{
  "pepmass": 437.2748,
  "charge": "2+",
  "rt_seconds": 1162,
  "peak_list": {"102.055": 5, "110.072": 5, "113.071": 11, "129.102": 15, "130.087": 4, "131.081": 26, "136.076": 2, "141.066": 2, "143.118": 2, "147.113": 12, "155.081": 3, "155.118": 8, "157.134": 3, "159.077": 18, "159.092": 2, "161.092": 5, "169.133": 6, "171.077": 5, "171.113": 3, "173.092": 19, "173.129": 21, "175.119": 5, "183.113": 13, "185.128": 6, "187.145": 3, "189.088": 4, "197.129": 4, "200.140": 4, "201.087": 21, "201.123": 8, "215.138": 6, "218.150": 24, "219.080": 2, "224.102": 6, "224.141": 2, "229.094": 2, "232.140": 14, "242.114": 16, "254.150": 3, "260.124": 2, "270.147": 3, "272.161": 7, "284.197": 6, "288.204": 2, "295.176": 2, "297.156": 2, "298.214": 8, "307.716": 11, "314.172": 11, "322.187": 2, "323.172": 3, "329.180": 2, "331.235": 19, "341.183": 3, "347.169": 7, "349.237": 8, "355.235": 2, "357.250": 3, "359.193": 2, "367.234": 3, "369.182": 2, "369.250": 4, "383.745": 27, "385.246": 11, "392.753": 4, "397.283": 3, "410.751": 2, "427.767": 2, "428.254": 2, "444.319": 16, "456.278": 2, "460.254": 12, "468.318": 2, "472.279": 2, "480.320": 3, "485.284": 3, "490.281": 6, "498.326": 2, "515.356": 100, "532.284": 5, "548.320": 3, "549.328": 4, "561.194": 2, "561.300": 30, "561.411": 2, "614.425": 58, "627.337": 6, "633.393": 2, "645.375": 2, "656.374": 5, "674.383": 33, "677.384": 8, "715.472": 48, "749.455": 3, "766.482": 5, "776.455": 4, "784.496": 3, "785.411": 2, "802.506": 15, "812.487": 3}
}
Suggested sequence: ASTVALIAK
Estimated probability: 99%
Mods: none
Molecular formula: C39H72N10O12
Share of listed intensity explained: 56%
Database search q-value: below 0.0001
Taxon: Cellulophaga lytica
Precursor neutral mass: 872.535 Da
What each peak is: 147.113: y1+ | 218.150: y2+ | 331.235: y3+ | 444.319: y4+ | 515.356: y5+ | 614.425: y6+ | 307.716: y6++ | 715.472: y7+ | 802.506: y8+ | 159.077: b2+ | 260.124: b3+ | 359.193: b4+ | 129.102: y1-H2O+ | 130.087: y1-NH3+ | 200.140: y2-H2O+ | 201.123: y2-NH3+ | 498.326: y5-NH3+ | 349.237: y7-H2O++ | 784.496: y8-H2O+ | 392.753: y8-H2O++ | 141.066: b2-H2O+ | 242.114: b3-H2O+ | 341.183: b4-H2O+ | 131.081: a2+ | 143.118: internal VA-CO | 157.134: internal AL-CO | 161.092: internal ST-CO | 171.077: internal ST-H2O | 171.113: internal VA | 185.128: internal AL | 189.088: internal ST | 254.150: internal TVA-H2O | 272.161: internal TVA | 284.197: internal VAL | 298.214: internal ALI | 369.250: internal ALIA | 385.246: internal TVAL | 397.283: internal VALI
Likely co-fragmented peptide: AELTLDGR, 2+, precursor 437.74. Ions: 175.119: y1+ | 201.087: b2+ | 232.140: y2+ | 314.172: b3+ | 347.169: y3+ | 460.254: y4+ | 561.300: y5+ | 674.383: y6+

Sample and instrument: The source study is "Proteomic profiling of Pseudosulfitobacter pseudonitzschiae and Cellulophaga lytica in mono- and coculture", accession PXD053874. Species listed for the study: Cellulophaga lytica and Pseudosulfitobacter pseudonitzschiae. The sample: material: cells from agar colonies; medium: RMAR agar (1.2% agar). Peptides were produced with trypsin as the protease. Instrument: Orbitrap Exploris 480, HCD.